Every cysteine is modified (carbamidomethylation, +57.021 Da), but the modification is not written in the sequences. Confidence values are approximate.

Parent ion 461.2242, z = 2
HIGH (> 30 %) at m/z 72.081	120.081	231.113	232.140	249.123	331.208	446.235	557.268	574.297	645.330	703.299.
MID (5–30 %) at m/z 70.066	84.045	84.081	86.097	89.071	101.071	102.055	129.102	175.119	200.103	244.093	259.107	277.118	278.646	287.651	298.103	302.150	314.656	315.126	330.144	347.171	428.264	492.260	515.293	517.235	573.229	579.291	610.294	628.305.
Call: EFAQDVGR
Match probability: 99%
Other contenders: none close
PTMs: none; Molecular formula: C39H60N12O14; Error: -1.5 ppm; Share of listed intensity explained: 74%; Cleavages seen: 6 of 7; Protein match: Transcription intermediary factor 1-beta (TRIM28, Q13263); Neutral mass: 920.434 Da; Cleavage: one end was not made by the enzyme; Order not fixed by the main ion series: E1-F2
Peak assignments: 645.330 y6, 446.235 y4, 249.123 a2, 574.297 y5, 72.081 imm. V, 331.208 y3, 232.140 y2, 557.268 y5-17, 120.081 imm. F, 259.107 b2-18, 200.103 AQ internal, 314.656 y6-17^2+, 277.118 b2, 102.055 a1, 101.071 imm. Q, 330.144 b3-18, 84.045 imm. E-18, 278.646 y5-18^2+, 175.119 y1, 347.171 FAQ internal, 287.651 y5^2+, 628.305 y6-17, 573.229 b5-18, 244.093 QD internal

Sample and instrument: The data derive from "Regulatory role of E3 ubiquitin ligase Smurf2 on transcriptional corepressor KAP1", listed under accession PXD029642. Species of origin: Homo sapiens. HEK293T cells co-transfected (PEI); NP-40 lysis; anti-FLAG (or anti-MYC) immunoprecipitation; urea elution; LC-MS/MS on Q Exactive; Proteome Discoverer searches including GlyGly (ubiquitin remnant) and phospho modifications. Recorded for this sample: strain: HEK293T; material: cells; genotype: FLAG-KAP1 overexpression. Enzyme used for proteolysis: trypsin. These are HCD spectra acquired on Q Exactive.